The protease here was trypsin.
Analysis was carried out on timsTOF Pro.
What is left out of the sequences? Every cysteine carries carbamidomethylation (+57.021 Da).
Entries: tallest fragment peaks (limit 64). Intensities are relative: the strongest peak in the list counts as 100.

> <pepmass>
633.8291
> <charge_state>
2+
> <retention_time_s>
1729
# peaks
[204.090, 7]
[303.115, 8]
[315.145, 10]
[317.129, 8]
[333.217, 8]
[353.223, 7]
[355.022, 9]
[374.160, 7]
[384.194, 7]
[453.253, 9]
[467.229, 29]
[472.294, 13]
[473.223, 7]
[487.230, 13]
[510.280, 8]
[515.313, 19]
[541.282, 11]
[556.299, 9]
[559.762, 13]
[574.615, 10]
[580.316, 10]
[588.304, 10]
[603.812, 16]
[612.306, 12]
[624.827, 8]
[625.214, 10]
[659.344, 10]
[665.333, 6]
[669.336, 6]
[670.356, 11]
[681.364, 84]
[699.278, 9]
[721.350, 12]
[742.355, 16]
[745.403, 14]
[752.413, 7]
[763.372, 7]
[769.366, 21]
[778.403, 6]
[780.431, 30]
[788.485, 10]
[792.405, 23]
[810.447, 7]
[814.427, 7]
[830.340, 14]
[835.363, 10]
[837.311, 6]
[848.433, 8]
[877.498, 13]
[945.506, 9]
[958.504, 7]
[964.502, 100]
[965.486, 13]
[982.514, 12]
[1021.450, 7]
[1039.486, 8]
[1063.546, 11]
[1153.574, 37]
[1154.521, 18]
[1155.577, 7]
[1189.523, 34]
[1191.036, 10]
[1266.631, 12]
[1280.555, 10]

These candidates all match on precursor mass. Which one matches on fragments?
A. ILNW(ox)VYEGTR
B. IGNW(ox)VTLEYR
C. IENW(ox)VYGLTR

B, IGNW(ox)VTLEYR.

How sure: 90%
Fragment annotation:
y7-18: 964.502
y5: 681.364
y9: 1153.574
y6: 780.431
y3: 467.229
b4: 487.230
y7-17: 965.486
y7: 982.514
y4: 580.316
p-18^2: 624.827
b6-18: 669.336